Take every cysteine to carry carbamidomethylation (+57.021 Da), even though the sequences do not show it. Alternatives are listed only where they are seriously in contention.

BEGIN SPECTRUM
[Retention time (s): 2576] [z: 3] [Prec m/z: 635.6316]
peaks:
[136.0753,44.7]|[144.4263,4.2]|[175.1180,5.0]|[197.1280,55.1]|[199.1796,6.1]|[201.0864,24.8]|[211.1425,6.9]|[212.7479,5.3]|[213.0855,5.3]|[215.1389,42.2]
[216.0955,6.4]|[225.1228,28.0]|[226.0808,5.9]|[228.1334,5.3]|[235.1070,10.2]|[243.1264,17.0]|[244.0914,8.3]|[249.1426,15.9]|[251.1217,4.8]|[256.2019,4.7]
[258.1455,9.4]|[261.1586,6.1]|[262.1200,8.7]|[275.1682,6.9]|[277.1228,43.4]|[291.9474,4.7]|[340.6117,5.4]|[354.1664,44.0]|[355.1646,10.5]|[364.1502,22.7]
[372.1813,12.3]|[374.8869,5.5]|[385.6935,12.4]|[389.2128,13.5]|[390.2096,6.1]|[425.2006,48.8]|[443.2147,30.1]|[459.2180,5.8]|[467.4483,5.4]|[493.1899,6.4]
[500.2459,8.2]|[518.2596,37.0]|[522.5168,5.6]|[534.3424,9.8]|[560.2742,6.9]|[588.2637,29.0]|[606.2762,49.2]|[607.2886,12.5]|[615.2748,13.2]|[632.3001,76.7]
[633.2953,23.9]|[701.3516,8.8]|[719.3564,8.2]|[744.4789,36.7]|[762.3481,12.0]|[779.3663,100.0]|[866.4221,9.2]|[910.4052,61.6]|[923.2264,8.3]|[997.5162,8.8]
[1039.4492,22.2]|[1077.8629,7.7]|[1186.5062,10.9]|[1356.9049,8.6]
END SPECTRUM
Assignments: {"275.17": "y2", "389.21": "y3", "518.26": "y4", "632.30": "y5", "779.37": "y6", "910.41": "y7", "1039.45": "y8", "1186.51": "y9", "372.18": "b3", "443.21": "b4", "606.28": "b5", "719.36": "b6", "866.42": "b7", "258.15": "y2-NH3", "500.25": "y4-H2O", "251.12": "y4-NH3 2+", "615.27": "y5-NH3", "762.35": "y6-NH3", "225.12": "b2-H2O", "354.17": "b3-H2O", "425.20": "b4-H2O", "588.26": "b5-H2O", "701.35": "b6-H2O", "215.14": "a2", "201.09": "internal EA", "216.10": "internal NE-CO", "226.08": "internal NE-H2O", "235.11": "internal AY", "244.09": "internal NE", "261.16": "internal IF", "262.12": "internal FN", "364.15": "internal EAY", "136.08": "immonium Y"}
Peptide call: EIEAYIFEMFNENQK
Conf.: very high
Mods: none
Elemental formula: C86H125N19O28S
Error: +3.5 ppm
Explained intensity: 69%
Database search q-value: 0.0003

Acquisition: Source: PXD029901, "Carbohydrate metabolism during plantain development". Source organism: Musa AAB Group. Conditions of this sample: material: fruit pulp; extract: phenol extraction, ammonium acetate precipitation, tryptic digest. The digest was prepared with trypsin. For these measurements the instrument was Q Exactive.